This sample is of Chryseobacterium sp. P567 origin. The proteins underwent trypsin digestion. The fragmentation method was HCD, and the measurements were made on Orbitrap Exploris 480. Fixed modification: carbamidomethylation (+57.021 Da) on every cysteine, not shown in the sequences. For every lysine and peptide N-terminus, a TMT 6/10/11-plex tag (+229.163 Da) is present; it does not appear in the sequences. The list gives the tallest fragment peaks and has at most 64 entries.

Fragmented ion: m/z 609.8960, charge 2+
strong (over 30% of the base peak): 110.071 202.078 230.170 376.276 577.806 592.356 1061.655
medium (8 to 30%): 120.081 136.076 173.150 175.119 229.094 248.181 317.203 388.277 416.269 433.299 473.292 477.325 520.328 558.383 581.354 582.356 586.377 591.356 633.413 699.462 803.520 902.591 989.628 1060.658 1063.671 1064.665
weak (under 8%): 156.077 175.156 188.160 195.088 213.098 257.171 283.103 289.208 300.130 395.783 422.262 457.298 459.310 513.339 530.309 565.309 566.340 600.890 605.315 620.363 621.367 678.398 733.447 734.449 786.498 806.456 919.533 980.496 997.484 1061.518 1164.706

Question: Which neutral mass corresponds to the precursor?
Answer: 1217.777 Da, i.e. (m/z − 1.00728) × 2.

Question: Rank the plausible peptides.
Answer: SVGLISGK - firm, 99%

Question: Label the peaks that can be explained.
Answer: whole tag = 230.170, a1 = 289.208, b1 = 317.203, y1 = 376.276, a2 = 388.277, b2 = 416.269, y2 = 433.299, b3 = 473.292, y3 = 520.328, a4 = 558.383, b4 = 586.377, parent-H2O^2 = 600.890, y4 = 633.413, b5 = 699.462, b6 = 786.498, y6 = 803.520, y7 = 902.591